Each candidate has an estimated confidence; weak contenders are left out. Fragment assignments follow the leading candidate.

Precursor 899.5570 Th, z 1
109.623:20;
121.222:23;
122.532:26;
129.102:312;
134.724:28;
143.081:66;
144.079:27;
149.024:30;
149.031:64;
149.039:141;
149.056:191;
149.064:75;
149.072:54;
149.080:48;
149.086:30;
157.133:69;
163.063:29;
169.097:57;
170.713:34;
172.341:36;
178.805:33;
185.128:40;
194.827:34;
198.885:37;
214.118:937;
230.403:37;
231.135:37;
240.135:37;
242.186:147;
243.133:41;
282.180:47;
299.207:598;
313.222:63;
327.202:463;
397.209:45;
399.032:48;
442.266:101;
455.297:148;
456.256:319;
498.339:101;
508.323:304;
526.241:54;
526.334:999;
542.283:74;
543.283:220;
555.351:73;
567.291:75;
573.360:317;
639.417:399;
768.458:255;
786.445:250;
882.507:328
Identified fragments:
573.360 y5
143.081 b2
214.118 b3
327.202 b4
455.297 b5
526.334 b6
639.417 b7
768.458 b8
243.133 y2-H2O
555.351 y5-H2O
508.323 b6-H2O
299.207 a4
498.339 a6
157.133 internal-AI-CO
185.128 internal-AI
242.186 internal-IK
313.222 internal-AIK
442.266 internal-KALE
Assignment: AAAIKALEL
Assignment confidence: 0.99
Other candidates: nothing close
PTMs: none; Chemical formula: C41H74N10O12; Calculated mass: 898.5488 Da; Precursor mass error: +1.1 ppm; Intensity explained: 64%; Backbone bonds with an ion: 7 of 8; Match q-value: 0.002; Taxon: Homo sapiens; Neutral mass: 898.550 Da

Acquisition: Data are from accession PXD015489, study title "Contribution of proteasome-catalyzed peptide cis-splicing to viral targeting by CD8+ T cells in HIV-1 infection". Species of origin: Homo sapiens. Conditions of this sample: strain: CD4.221 HLA-C*03:03 transfectant; material: B cell line cells; treatment: HIV-1 NL4-3 infection; extract: HLA class I-bound peptides (W6/32 immunoprecipitation). These are peptides measured without any protease digest. Source instrument: Orbitrap Fusion Lumos.